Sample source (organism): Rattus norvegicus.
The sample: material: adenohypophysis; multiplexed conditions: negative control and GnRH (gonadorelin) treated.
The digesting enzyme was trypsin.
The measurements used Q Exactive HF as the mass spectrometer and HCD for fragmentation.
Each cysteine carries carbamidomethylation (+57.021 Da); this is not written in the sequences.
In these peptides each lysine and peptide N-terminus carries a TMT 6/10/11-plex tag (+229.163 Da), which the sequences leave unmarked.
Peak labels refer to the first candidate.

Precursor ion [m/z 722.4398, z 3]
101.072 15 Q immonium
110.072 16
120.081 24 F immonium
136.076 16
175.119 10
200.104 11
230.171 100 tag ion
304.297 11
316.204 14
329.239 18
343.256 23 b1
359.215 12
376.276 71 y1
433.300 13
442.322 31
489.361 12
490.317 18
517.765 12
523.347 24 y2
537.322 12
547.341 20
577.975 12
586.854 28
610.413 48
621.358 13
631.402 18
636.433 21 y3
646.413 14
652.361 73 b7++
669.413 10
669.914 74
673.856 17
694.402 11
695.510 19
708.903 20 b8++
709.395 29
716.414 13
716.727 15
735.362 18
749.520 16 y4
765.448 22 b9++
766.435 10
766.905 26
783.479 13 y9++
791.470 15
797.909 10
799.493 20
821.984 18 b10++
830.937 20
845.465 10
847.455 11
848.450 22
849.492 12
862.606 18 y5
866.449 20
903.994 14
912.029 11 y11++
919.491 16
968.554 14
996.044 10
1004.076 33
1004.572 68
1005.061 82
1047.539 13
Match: LQEACKDILLFK (99%)
Formula: C91[13C]12H172N19[15N]3O25S; Calculated monoisotopic mass: 2164.2898 Da; Precursor mass error: +3.6 ppm; Bonds covered: 7 of 11; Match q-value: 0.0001; Precursor neutral mass: 2164.298 Da; Stretches of unproven order: Q2-E3, A4-D7